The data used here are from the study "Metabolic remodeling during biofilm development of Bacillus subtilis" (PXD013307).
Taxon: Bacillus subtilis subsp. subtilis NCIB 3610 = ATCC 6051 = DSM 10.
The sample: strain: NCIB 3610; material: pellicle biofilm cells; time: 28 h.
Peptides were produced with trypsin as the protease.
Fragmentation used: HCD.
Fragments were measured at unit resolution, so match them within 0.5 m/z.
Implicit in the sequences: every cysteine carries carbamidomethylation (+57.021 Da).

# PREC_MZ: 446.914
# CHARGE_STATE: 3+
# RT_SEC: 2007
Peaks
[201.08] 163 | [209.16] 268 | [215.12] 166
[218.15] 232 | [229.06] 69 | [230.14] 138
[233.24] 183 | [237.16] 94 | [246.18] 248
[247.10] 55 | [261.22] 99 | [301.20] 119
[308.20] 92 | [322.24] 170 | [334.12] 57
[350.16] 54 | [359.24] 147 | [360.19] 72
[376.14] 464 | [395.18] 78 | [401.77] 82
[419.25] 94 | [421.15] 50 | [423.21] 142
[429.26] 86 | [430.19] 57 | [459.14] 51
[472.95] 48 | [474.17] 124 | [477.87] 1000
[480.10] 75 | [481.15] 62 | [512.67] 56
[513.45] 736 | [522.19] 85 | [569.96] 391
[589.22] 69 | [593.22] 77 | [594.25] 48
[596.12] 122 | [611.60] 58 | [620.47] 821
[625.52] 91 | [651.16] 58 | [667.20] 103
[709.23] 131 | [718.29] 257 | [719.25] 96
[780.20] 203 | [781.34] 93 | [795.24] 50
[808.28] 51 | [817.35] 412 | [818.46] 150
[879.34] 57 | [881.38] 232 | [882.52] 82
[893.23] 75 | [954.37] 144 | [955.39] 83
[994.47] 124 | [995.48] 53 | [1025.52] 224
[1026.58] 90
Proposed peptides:
  VTIAHVEDDIVK	high, 99%
Molecular formula: C59H99N15O20
Bonds covered: 10 of 11
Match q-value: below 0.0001
Measured neutral mass: 1337.720 Da
Order not shown by the fragments: V11-K12
Fragment annotation:
ion	m/z
b2	201.08
y2-NH3	229.06
y2	246.18
y3	359.24
b7++	376.14
y4	474.17
y8++	477.87
y9++	513.45
b5	522.19
y10++	569.96
y5	589.22
y11++	620.47
y6	718.29
y6 M+1	719.25
y7	817.35
y7 M+1	818.46
y8	954.37
y8 M+1	955.39
y9	1025.52
y9 M+1	1026.58